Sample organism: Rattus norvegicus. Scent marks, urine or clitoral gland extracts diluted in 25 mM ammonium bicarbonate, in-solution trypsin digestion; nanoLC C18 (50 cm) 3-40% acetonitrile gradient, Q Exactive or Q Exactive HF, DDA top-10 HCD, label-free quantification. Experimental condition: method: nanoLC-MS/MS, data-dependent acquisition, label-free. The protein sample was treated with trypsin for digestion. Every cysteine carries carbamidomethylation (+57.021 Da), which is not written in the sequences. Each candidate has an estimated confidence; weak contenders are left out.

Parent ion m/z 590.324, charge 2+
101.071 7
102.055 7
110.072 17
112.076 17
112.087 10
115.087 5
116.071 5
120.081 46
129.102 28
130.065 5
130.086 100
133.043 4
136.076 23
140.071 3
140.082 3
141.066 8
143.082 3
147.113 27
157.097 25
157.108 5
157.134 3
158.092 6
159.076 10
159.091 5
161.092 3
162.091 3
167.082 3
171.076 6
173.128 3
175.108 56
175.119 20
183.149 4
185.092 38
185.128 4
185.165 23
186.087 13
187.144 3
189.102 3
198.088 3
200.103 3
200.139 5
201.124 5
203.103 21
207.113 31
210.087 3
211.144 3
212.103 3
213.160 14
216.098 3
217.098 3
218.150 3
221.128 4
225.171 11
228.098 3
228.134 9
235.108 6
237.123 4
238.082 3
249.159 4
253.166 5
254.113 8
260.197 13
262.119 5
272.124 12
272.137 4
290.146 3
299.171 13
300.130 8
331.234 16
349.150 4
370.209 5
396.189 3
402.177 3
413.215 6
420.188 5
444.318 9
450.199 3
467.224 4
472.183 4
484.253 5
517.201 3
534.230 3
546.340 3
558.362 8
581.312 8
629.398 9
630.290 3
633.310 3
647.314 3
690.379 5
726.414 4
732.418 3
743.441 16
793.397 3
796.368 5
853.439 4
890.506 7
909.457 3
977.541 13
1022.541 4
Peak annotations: y1 147.113, y2 260.197, y3 331.234, y4 444.318, y5 558.362, y6 629.398, y7 743.441, y8 890.506, y9 977.541, b2 203.103, y1-H2O 129.102, y1-NH3 130.086, y7-NH3 726.414, b2-H2O 185.092, b3-H2O 272.124, a2 175.108, prec-H2O^2 581.312, int(LA-CO) 157.134, int(NA-CO) 158.092, int(LA) 185.128, int(NA) 186.087, int(NL-CO) 200.139, int(SF-CO) 207.113, int(SF-H2O) 217.098, int(NL) 228.134, int(SF) 235.108, int(FN) 262.119, int(ANL) 299.171, int(NAN) 300.130, int(SFN) 349.150, int(ANLA) 370.209, int(NANL) 413.215, int(SFNA) 420.188, int(TSFN) 450.199, imm. F 120.081
Candidate peptides:
1. TTSFNANLALK, almost certain, 99%
Mods: none
Explained intensity: 59%
Source protein: Complement component C9 (C9, Q62930)
Taxon: Rattus norvegicus
Precursor neutral mass: 1178.633 Da